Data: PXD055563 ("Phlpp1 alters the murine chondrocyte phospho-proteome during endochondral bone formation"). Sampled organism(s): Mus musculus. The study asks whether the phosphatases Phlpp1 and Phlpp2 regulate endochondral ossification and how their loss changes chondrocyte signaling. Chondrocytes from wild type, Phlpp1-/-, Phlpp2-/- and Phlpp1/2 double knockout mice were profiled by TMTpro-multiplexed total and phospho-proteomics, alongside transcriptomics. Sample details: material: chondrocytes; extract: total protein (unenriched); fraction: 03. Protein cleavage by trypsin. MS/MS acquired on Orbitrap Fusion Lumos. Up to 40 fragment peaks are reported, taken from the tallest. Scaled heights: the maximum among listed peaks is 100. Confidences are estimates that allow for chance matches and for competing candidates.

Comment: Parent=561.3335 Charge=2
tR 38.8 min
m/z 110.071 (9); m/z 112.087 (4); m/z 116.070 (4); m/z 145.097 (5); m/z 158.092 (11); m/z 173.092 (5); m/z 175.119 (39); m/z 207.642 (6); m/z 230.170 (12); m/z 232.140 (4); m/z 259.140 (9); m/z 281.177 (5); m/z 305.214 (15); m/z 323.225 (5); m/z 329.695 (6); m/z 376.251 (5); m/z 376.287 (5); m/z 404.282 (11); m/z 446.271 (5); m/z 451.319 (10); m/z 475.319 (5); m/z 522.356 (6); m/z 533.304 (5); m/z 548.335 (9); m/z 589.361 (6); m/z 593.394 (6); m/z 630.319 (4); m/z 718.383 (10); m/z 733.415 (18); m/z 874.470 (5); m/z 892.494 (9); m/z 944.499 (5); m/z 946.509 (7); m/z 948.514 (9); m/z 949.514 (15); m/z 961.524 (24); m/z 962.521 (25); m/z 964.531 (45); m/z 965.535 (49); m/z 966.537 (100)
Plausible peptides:
1. (tmtpro)-VANSGITR	0.99
Chemical formula: C41[13C]7H85N13[15N]2O15
Theoretical neutral mass: 1120.6525 Da
Cleavages seen: 6 of 7
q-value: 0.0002
Protein: T-complex protein 1 subunit delta (Cct4, P80315)
Explained peaks: [(112.087, "Imm-R-NH3"), (158.092, "y1-NH3+"), (175.119, "y1+"), (259.140, "y2-NH3+"), (305.214, "cleaved tag"), (376.287, "a1+"), (404.282, "b1+"), (446.271, "y4+"), (475.319, "b2+"), (533.304, "y5+"), (589.361, "b3+"), (630.319, "y6-NH3+"), (718.383, "y7+"), (733.415, "b5+")]